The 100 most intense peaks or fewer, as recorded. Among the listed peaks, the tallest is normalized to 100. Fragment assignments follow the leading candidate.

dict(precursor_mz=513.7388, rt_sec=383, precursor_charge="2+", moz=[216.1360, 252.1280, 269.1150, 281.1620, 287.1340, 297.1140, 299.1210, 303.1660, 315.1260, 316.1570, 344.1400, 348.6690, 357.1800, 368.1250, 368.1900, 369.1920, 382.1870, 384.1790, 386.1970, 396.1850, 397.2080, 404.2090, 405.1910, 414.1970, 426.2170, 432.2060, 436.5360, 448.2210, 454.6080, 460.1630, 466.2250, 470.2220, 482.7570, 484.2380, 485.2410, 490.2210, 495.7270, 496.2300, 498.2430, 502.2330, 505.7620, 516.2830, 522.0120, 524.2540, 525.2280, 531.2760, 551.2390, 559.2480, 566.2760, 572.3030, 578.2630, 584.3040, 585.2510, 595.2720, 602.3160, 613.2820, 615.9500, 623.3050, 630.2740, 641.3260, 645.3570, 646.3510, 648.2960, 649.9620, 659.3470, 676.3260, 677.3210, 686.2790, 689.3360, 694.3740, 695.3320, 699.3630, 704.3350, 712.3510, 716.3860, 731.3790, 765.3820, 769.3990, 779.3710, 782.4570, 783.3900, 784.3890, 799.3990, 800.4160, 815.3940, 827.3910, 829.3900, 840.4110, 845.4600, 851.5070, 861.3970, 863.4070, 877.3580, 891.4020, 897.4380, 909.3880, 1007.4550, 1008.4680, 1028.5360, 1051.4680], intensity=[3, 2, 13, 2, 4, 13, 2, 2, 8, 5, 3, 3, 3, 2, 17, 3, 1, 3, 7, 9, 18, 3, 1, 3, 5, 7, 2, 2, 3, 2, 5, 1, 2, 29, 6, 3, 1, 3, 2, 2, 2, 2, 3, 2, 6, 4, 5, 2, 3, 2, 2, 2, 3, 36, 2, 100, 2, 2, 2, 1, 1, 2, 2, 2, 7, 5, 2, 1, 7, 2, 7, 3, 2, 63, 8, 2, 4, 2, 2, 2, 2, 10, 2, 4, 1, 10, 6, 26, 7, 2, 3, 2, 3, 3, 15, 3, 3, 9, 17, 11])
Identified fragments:
mz,ion
269.1150,y2 +SY
397.2080,y3 +K
484.2380,y4 +S
613.2820,y5 +E
712.3510,y6 +V
783.3900,y7 +A
840.4110,y8 +G
897.4380,y9 +G
315.1260,b4
414.1970,b5 +V
630.2740,b7 +ES
466.2250,y4-H2O
595.2720,y5-H2O
695.3320,y6-NH3
765.3820,y7-H2O
297.1140,b4-H2O
396.1850,b5-H2O
525.2280,b6-H2O
827.3910,b9-H2O
287.1340,a4
216.1360,int. SK
303.1660,int. SKS
432.2060,int. ESKS
485.2410,y4 13C
Putative peptide: EGGAVESKSY, 99%
Modifications: none
Elemental formula: C43H67N11O18
Share of listed intensity explained: 60%
Bonds covered: 8 of 9
Cleavage: one end was not made by the enzyme
Stretches of unproven order: S9-Y10

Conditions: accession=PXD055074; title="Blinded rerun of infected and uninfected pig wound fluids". The analysed material came from Sus scrofa domesticus. The sample: material: wound fluid from dressing; time: 24 hours post infection (day 1); extract: endogenous peptides (30 kDa filtrate). The digest was prepared with trypsin. The experiment used timsTOF HT as its mass spectrometer.